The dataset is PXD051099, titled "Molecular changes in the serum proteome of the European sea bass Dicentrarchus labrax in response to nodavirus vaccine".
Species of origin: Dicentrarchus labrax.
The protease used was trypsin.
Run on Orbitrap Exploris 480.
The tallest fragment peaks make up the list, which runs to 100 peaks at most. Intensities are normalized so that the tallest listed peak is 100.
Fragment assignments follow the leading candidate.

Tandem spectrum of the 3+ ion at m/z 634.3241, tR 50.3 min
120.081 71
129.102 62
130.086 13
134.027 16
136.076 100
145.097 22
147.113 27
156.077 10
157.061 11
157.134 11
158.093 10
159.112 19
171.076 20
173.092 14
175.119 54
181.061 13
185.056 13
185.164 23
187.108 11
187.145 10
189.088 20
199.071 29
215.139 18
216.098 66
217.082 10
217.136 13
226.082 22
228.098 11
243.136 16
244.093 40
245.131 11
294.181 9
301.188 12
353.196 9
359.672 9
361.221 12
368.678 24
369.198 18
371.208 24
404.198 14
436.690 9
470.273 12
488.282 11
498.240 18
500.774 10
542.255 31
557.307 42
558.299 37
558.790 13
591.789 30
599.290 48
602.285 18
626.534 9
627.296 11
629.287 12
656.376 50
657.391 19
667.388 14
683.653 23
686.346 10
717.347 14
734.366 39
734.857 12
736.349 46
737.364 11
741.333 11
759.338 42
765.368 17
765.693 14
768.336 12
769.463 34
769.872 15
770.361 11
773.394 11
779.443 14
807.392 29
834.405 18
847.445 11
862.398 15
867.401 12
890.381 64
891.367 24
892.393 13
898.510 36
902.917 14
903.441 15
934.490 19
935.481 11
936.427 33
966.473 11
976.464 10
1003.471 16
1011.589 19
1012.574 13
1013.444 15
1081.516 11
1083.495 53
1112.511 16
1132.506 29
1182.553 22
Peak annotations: y1-H2O = 129.10, y1-NH3 = 130.09, y1 = 147.11, b3-NH3^2+ = 156.08, AGS internal = 216.10, DAG internal = 244.09, y3-H2O = 353.20, y3 = 371.21, b9-H2O^2+ = 436.69, y4 = 470.27, y5 = 557.31, y6 = 656.38, b8-H2O = 741.33, b8 = 759.34, y7 = 769.46, b16^2+ = 834.41, b9 = 890.38, y8 = 898.51, b10 = 1003.47, y9 = 1011.59, b11 = 1132.51
Putative IDs:
- GNRDAGSTMLELVSVHSK | very high
Mods: none
Elemental formula: C78H133N25O28S
Theoretical neutral mass: 1899.9473 Da
Mass error: +1.7 ppm
Share of listed intensity explained: 29%
Backbone bonds with an ion: 10 of 17
Source protein: B30.2/SPRY domain-containing protein (si:ch211-14a17.10, A0A8P4GA14)
Location: 257-274
Residues whose order the peaks leave open: G1-T8